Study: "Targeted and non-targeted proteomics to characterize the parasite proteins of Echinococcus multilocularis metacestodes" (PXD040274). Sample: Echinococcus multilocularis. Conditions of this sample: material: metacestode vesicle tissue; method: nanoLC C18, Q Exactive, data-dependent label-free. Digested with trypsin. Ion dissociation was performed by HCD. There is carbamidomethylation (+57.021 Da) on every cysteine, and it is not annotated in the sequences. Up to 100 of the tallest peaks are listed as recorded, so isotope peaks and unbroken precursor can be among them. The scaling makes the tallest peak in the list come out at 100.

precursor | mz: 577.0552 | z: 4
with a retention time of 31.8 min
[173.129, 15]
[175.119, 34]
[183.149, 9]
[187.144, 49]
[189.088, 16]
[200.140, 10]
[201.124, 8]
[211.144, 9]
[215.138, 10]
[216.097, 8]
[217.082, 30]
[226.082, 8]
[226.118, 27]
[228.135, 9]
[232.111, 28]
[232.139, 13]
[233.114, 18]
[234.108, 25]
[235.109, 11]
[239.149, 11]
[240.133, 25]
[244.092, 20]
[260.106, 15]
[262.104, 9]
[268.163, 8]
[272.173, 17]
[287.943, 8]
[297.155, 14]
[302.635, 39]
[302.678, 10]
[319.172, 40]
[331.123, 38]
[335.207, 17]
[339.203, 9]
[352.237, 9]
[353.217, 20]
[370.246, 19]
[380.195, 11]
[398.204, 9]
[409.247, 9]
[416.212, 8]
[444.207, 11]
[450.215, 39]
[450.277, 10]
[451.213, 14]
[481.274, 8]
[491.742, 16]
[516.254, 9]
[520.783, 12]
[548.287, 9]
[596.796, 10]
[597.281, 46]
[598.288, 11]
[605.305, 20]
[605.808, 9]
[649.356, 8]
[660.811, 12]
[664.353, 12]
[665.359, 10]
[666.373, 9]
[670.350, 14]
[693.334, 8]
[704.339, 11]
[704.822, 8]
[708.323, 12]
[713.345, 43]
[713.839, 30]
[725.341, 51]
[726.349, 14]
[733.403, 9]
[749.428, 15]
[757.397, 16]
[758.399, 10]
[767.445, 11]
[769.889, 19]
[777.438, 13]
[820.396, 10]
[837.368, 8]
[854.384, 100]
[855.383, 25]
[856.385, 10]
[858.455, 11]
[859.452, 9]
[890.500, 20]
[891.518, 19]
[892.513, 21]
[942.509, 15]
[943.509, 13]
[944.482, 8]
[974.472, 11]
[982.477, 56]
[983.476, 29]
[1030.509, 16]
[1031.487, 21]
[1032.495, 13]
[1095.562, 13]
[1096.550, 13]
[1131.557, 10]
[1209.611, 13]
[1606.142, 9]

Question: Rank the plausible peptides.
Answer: QKLPQATLSENLKEQFMSGR (0.99)

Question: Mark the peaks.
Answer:
internal LS-CO: 173.13
y1: 175.12
internal LP-CO: 183.15
internal TL-CO: 187.14
internal SE-CO: 189.09
internal NL-CO: 200.14
internal LS: 201.12
internal LP: 211.14
internal TL: 215.14
internal EN-CO: 216.10
internal SE: 217.08
internal EN-H2O: 226.08
internal PQ: 226.12
internal NL: 228.14
y2: 232.14
b2-H2O: 239.15
b2-NH3: 240.13
internal EN: 244.09
internal PQA: 297.16
y3: 319.17
internal SEN: 331.12
internal LPQ: 339.20
b3-H2O: 352.24
b3-NH3: 353.22
b3: 370.25
internal PQAT: 398.20
internal LSEN: 444.21
y4: 450.22
b4-NH3: 450.28
y4 isotope: 451.21
y8^2+: 491.74
y9^2+: 548.29
y10-NH3^2+: 596.80
y5: 597.28
y5 isotope: 598.29
y10^2+: 605.31
y10^2+ isotope: 605.81
y12-H2O^2+: 704.34
y12-NH3^2+: 704.82
y6-NH3: 708.32
y12^2+: 713.35
y6: 725.34
y6 isotope: 726.35
b7-H2O: 749.43
b7: 767.45
y13^2+: 769.89
y7: 854.38
y7 isotope: 855.38
y7 2nd isotope: 856.39
y8: 982.48
y8 isotope: 983.48
y9: 1095.56
y10: 1209.61